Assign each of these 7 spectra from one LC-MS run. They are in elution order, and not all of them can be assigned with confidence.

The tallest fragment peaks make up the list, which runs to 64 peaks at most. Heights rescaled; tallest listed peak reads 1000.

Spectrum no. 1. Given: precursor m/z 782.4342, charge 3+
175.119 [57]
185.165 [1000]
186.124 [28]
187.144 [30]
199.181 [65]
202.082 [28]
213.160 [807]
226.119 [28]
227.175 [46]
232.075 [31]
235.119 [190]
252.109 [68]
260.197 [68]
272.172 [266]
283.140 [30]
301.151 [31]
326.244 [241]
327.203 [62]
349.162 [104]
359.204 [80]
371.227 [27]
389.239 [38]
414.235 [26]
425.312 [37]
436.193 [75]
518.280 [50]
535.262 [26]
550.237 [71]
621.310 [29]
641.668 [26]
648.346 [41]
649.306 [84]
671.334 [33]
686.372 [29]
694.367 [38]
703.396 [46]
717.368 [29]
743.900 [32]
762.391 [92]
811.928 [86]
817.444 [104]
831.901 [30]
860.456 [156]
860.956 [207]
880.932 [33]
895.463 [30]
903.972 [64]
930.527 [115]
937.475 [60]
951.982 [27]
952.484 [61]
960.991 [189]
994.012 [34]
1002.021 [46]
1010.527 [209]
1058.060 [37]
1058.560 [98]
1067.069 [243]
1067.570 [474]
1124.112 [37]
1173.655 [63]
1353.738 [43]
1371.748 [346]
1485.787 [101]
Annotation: {"y2 +LK": 260.197, "y3 +E": 389.239, "y4 +E": 518.280, "y5 +K[Carbamidomethyl]": 703.396, "y6 +N": 817.444, "y7 +L": 930.527, "y10 +GSV": 1173.655, "y12 +PT": 1371.748, "y12^2+": 686.372, "y13 +N": 1485.787, "y14^2+ +H": 811.928, "y15^2+ +P": 860.456, "y16^2+ +S": 903.972, "y17^2+ +N": 960.991, "y18^2+ +V": 1010.527, "y19^2+ +I": 1067.069, "b2 +VI": 213.160, "b3 +I": 326.244, "b4 +V": 425.312, "y3-H2O": 371.227, "y12-H2O": 1353.738, "y16-NH3^2+": 895.463, "y17-H2O^2+": 951.982, "y17-NH3^2+": 952.484, "y18-NH3^2+": 1002.021, "y19-H2O^2+": 1058.060, "y19-NH3^2+": 1058.560, "a2": 185.165, "int. II-CO": 199.181, "int. NS": 202.082, "int. II": 227.175, "int. PH": 235.119, "int. HN": 252.109, "int. VNS-H2O": 283.140, "int. VNS": 301.151, "int. IVN": 327.203, "int. PHN": 349.162, "int. IVNS": 414.235, "int. NSPH": 436.193, "y15^2+ 13C": 860.956, "y19^2+ 13C": 1067.570}
Candidates, best first: {"VIIVNSPHNPTGSVLNK[Carbamidomethyl]EELK": "likely"}

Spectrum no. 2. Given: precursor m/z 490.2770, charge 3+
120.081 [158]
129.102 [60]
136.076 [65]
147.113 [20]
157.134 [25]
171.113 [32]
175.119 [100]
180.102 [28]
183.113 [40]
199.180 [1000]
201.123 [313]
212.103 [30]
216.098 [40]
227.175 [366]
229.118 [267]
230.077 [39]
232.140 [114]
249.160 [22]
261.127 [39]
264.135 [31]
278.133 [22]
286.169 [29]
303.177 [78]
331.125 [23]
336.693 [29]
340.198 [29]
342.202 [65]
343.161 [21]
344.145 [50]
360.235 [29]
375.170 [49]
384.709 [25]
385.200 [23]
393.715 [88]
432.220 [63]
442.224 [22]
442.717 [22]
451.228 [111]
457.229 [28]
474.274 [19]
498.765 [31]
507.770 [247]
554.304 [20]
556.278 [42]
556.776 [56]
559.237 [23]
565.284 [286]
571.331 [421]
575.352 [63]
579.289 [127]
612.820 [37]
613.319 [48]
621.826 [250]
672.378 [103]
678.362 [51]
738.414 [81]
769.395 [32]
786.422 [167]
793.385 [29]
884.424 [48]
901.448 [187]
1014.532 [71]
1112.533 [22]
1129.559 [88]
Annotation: {"y1 +R": 175.119, "y2 +G": 232.140, "y3 +K": 360.235, "y4 +N": 474.274, "y5 +P": 571.331, "y5^2+": 286.169, "y6 +T": 672.378, "y6^2+": 336.693, "y7 +N": 786.422, "y7^2+": 393.715, "y8 +D": 901.448, "y8^2+": 451.228, "y9 +L": 1014.532, "y9^2+": 507.770, "y10 +D": 1129.559, "y10^2+": 565.284, "y11^2+ +I": 621.826, "y12^2+ +L": 678.362, "b2 +LL": 227.175, "y5-NH3": 554.304, "y7-NH3": 769.395, "y7-H2O^2+": 384.709, "y7-NH3^2+": 385.200, "y8-NH3": 884.424, "y8-H2O^2+": 442.224, "y8-NH3^2+": 442.717, "y9-H2O^2+": 498.765, "y10-NH3": 1112.533, "y10-H2O^2+": 556.278, "y10-NH3^2+": 556.776, "y11-H2O^2+": 612.820, "a2": 199.180, "int. ID-CO": 201.123, "int. PN": 212.103, "int. NT": 216.098, "int. ID": 229.118, "int. DN": 230.077, "int. DNT": 331.125, "int. PNK": 340.198, "int. LID": 342.202, "int. LDN": 343.161, "int. DLD": 344.145, "int. IDLD": 457.229, "y11-H2O^2+ 13C": 613.319}
Candidates, best first: {"LLIDLDNTPNKGR": "confident"}
Elemental formula: C63H109N19O21 | Bonds covered: 12 of 12 | Source protein: Enolase (eno, F4LQU7) | Residues: 93-105

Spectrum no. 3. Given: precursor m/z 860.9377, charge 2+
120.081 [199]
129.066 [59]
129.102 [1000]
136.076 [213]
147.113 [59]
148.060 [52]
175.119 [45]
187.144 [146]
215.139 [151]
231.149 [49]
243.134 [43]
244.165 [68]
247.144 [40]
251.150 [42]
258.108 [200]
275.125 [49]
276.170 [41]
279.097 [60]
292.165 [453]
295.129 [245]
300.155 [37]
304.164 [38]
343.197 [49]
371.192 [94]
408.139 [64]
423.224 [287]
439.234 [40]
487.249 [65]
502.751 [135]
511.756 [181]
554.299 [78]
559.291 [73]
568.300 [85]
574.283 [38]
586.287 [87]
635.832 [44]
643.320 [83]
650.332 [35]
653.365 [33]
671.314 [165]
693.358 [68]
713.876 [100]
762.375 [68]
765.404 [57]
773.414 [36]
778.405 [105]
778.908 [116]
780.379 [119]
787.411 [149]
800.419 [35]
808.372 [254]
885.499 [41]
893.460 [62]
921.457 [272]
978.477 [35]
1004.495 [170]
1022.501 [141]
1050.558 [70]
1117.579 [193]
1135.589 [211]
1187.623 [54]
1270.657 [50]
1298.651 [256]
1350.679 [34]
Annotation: none made
Candidates, best first: none found

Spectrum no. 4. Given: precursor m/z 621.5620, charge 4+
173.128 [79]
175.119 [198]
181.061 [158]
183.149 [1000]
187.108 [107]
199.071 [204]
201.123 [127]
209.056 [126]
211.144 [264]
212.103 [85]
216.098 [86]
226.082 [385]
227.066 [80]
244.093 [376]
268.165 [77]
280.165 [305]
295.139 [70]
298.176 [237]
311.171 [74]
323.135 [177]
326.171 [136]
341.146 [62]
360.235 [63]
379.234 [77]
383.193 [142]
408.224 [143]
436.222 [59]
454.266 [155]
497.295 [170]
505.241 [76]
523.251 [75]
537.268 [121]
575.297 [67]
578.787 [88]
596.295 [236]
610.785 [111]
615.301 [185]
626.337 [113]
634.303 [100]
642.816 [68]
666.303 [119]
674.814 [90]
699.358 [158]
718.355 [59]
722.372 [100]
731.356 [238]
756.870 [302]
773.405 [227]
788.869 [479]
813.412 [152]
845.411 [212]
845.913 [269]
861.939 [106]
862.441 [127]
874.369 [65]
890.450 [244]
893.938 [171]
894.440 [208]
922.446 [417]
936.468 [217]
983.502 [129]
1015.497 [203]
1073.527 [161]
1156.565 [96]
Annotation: {"y1 +R": 175.119, "y2 +K[Carbamidomethyl]": 360.235, "y3 +H": 497.295, "y4 +E": 626.337, "y5 +F": 773.405, "y6 +Y": 936.468, "y7 +H": 1073.527, "y7^2+": 537.268, "y8^2+ +M[Oxidation]": 610.785, "y9^2+ +Q": 674.814, "y10^2+ +L": 731.356, "y11^2+ +D": 788.869, "y12^2+ +L": 845.411, "y13^2+ +P": 893.938, "y13^3+": 596.295, "y14^2+ +G": 922.446, "y14^3+": 615.301, "y16^2+ +SV": 1015.497, "b2 +EN": 244.093, "b3 +P": 341.146, "y8-CH4SO": 1156.565, "y8-CH4SO^2+": 578.787, "y9-CH4SO^2+": 642.816, "y9-NH3^2+": 666.303, "y10-CH4SO^2+": 699.358, "y11-CH4SO^2+": 756.870, "y12-CH4SO^2+": 813.412, "y13-CH4SO^2+": 861.939, "y14-CH4SO^2+": 890.450, "y16-CH4SO^2+": 983.502, "b2-H2O": 226.082, "b2-NH3": 227.066, "b3-H2O": 323.135, "b4-H2O": 436.222, "b5-H2O": 523.251, "a2": 216.098, "int. IS-CO": 173.128, "int. PI-CO": 183.149, "int. SV": 187.108, "int. IS": 201.123, "int. PI": 211.144, "int. NP": 212.103, "int. GPL": 268.165, "int. PIS-H2O": 280.165, "int. PIS": 298.176, "int. PLD": 326.171, "int. GPLD": 383.193, "int. PISVG": 454.266, "y12^2+ 13C": 845.913, "y13-CH4SO^2+ 13C": 862.441, "y13^2+ 13C": 894.440}
Candidates, best first: {"ENPISVGPLDLQM[Oxidation]HYFEHK[Carbamidomethyl]R": "likely"}

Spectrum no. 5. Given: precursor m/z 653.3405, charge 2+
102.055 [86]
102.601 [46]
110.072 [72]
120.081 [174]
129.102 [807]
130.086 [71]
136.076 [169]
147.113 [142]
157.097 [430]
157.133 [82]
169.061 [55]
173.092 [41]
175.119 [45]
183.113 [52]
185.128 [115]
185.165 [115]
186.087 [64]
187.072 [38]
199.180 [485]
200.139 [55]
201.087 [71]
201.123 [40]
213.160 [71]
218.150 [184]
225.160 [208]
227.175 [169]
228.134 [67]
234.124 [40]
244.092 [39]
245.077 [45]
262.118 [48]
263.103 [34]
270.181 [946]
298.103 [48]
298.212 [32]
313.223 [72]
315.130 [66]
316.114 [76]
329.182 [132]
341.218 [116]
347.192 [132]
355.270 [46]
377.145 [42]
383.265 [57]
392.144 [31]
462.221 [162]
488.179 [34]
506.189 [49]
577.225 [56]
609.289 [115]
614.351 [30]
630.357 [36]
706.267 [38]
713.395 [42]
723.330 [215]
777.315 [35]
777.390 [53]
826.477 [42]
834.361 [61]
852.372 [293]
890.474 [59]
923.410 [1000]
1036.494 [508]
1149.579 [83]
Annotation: {"y1 +K": 147.113, "y2 +A": 218.150, "y3 +E": 347.192, "y4 +D": 462.221, "y5 +F": 609.289, "y6 +N": 723.330, "y7 +Q[Deamidated]": 852.372, "y8 +A": 923.410, "y9 +I": 1036.494, "y10 +I": 1149.579, "b2 +GV": 157.097, "b3 +I": 270.181, "b4 +I": 383.265, "y1-NH3": 130.086, "y2-H2O": 200.139, "y2-NH3": 201.123, "y3-H2O": 329.182, "y7-H2O": 834.361, "a2": 129.102, "a4": 355.270, "int. IA-CO": 157.133, "int. AQ[Deamidated]-CO": 173.092, "int. IA": 185.128, "int. VI-CO": 185.165, "int. II-CO": 199.180, "int. AQ[Deamidated]": 201.087, "int. VI": 213.160, "int. II": 227.175, "int. NF-CO": 234.124, "int. Q[Deamidated]N": 244.092, "int. DE": 245.077, "int. NF": 262.118, "int. FD": 263.103, "int. DEA-H2O": 298.103, "int. IIA": 298.212, "int. AQ[Deamidated]N": 315.130, "int. DEA": 316.114, "int. NFD": 377.145, "int. FDE": 392.144, "int. Q[Deamidated]NFD": 506.189, "Imm-E": 102.055, "Imm-F": 120.081}
Candidates, best first: {"GVIIAQ[Deamidated]NFDEAK": "confident"}
Elemental formula: C58H92N14O20 | Bonds covered: 10 of 11 | Source protein: Phosphoribosylamine--glycine ligase (purD, A3DEU8) | Residues: 152-163

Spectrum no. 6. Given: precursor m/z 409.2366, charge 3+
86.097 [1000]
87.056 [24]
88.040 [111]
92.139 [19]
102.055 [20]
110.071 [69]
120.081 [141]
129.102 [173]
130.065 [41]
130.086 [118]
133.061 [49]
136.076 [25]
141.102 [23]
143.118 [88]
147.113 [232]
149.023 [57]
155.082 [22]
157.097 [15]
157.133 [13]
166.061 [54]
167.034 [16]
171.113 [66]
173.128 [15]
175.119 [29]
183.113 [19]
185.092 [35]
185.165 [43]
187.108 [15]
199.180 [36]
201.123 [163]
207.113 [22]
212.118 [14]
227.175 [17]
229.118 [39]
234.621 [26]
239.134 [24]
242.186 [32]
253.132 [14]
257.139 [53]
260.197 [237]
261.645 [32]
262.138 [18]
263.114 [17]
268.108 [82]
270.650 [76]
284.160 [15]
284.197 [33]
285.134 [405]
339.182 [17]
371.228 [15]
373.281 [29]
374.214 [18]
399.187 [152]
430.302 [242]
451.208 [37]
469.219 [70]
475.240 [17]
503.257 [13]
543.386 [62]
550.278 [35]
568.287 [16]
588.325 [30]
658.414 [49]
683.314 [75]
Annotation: {"y1 +K": 147.113, "y2 +I": 260.197, "y3 +I": 373.281, "y4 +G": 430.302, "y5 +L": 543.386, "y6 +N[Deamidated]": 658.414, "b2 +FH": 285.134, "b4 +PS": 469.219, "b5 +V": 568.287, "b6 +N[Deamidated]": 683.314, "y1-H2O": 129.102, "y1-NH3": 130.086, "y2-H2O": 242.186, "b4-H2O": 451.208, "b5-H2O": 550.278, "b9-NH3^2+": 475.240, "a2": 257.139, "int. LG-CO": 143.118, "int. PS-CO": 157.097, "int. LG": 171.113, "int. PS": 185.092, "int. SV": 187.108, "int. II-CO": 199.180, "int. N[Deamidated]L-CO": 201.123, "int. II": 227.175, "int. N[Deamidated]L": 229.118, "int. PSV": 284.160, "int. LGI": 284.197, "int. PSVN[Deamidated]": 399.187, "Imm-L/I": 86.097, "Imm-H": 110.071, "Imm-F": 120.081}
Candidates, best first: {"FHPSVN[Deamidated]LGIIK": "confident"}
Elemental formula: C58H92N14O15 | Bonds covered: 8 of 10 | Source protein: Glutamate dehydrogenase (Cthe_0374, A3DCD3) | Residues: 94-104

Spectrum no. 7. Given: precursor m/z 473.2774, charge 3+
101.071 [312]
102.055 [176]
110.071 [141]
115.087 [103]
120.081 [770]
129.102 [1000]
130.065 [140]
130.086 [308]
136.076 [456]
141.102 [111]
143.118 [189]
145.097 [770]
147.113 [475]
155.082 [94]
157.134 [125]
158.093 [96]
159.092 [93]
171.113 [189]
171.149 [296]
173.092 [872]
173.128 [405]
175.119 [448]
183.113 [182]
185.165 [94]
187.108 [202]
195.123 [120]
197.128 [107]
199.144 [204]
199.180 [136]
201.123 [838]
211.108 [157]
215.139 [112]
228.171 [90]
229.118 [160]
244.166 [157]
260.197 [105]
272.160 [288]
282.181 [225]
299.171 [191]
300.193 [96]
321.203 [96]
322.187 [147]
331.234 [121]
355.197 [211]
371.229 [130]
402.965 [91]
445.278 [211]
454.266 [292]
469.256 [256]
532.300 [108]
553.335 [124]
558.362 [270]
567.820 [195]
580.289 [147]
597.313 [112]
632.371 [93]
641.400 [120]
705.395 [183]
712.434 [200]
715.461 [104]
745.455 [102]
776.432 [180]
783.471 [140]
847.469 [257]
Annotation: {"y1 +K": 147.113, "y2 +L": 260.197, "y3 +A": 331.234, "y4 +N": 445.278, "y5 +I": 558.362, "y6 +M[Oxidation]": 705.395, "y7 +A": 776.432, "y8 +A": 847.469, "b2 +TA": 173.092, "b3 +V": 272.160, "b4 +V": 371.229, "y1-H2O": 129.102, "y1-NH3": 130.086, "y6-CH4SO": 641.400, "y7-CH4SO": 712.434, "y8-CH4SO": 783.471, "b2-H2O": 155.082, "b5-H2O": 454.266, "b6-H2O": 553.335, "a2": 145.097, "a3": 244.166, "int. VVT-H2O": 282.181, "int. INA": 299.171, "int. VVT": 300.193}
Candidates, best first: {"TAVVTVAAM[Oxidation]INALK": "confident"}
Elemental formula: C62H112N16O19S | Bonds covered: 11 of 13 | Source protein: Malic protein NAD-binding protein (Cthe_0344, A3DCA3) | Residues: 163-176

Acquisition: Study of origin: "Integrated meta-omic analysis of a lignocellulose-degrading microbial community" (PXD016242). Cells separated from substrate by centrifugation, bead-beating lysis, SDS-PAGE with each lane cut into 16 slices, in-gel trypsin digestion, C18 desalting; nanoLC-MS/MS on Q Exactive, 90 min gradient, data-dependent top-10, label-free quantification. Experimental condition: organism: SEM1b microbial consortium (Ruminiclostridium thermocellum, Coprothermobacter proteolyticus, Methanothermobacter thermautotrophicus and others); material: cells from culture; medium: spruce cellulose medium; time: 23 h. The protein sample was treated with trypsin for digestion. Recorded with HCD fragmentation (instrument: Q Exactive).